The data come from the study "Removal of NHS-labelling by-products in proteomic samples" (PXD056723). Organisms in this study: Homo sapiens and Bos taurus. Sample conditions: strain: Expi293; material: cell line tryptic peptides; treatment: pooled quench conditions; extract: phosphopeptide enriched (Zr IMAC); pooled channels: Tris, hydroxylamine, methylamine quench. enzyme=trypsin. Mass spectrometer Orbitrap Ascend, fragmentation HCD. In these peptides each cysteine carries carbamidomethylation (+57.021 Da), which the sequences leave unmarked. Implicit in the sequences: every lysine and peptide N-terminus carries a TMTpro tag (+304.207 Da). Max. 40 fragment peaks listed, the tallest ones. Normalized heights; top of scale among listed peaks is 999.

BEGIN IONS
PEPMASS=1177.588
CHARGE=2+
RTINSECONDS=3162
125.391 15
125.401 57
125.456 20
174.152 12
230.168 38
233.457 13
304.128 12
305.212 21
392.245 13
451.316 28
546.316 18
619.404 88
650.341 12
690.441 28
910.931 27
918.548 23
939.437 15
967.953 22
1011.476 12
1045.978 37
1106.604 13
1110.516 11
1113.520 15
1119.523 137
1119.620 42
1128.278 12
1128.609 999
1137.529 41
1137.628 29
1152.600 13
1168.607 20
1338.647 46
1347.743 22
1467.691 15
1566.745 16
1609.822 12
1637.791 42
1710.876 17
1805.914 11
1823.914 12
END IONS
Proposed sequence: TAS[Phospho]FSESRADEVAPAK (likely); alternatively T[Phospho]ASFSESRADEVAPAK (long shot)
Positional isomers that this scan does not fully resolve.
Protein: ATP-citrate synthase (ACLY, P53396)
Protein's organism: Homo sapiens
Precursor neutral mass: 2353.161 Da
Assigned peaks (first sequence):
305.21,tag ion
451.32,y1
546.32,b3-H3PO4
619.40,y3
690.44,y4
918.55,y6
939.44,y14++
1338.65,b10-H3PO4
1347.74,y10
1467.69,b11-H3PO4
1566.75,b12-H3PO4
1637.79,b13-H3PO4
1710.88,y13